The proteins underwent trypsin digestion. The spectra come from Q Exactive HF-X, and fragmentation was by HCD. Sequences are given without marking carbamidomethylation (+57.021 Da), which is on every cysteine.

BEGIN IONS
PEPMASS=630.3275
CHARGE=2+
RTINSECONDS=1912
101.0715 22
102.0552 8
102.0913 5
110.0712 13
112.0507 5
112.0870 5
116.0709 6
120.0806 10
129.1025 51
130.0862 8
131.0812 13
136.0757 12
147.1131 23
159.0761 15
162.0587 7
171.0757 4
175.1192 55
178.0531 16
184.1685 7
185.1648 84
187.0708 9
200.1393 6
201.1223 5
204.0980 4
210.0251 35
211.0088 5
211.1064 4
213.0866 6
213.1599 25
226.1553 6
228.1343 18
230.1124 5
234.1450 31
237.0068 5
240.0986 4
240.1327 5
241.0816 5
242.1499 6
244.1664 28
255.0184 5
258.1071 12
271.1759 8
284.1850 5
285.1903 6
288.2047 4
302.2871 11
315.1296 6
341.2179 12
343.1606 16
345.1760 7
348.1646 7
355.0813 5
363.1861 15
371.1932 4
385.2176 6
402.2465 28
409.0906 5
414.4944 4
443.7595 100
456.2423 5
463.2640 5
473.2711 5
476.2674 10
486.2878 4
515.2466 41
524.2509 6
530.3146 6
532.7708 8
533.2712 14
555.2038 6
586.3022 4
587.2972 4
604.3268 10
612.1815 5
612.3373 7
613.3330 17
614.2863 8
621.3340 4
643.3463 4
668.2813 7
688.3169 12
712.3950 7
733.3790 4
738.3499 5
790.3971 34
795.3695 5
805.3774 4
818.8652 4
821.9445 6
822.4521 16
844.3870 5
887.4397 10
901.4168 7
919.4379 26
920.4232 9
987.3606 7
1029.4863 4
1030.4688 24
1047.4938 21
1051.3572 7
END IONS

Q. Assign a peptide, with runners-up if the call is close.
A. {"LVQEGEQLESK": "99%"}

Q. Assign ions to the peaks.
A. a2 (185.1648), y1-H2O (129.1025), y9-H2O++ (515.2466), y7 (790.3971), y2 (234.1450), y8 (919.4379), b2 (213.1599), y9-NH3 (1030.4688), y1 (147.1131), Q immonium (101.0715), y9 (1047.4938), y3 (363.1861), b3 (341.2179), y4 (476.2674), y5 (604.3268), E immonium (102.0552), y1-NH3 (130.0862), y3-H2O (345.1760), y8-H2O (901.4168), internal-QEG (315.1296), y9++ (524.2509), y6 (733.3790), y5-NH3 (587.2972), internal-EQL (371.1932), y9-H2O (1029.4863)

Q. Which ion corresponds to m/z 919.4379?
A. Identity of m/z 919.4379: y8 - the last 8 residues (EGEQLESK), charge 1+.

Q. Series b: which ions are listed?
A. b2 and b3.

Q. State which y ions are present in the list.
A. y1, y2, y3, y4, y5, y6, y7, y8 and y9.

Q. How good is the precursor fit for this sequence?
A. By calculation the m/z is 630.3275, which means an error of 0.0 ppm.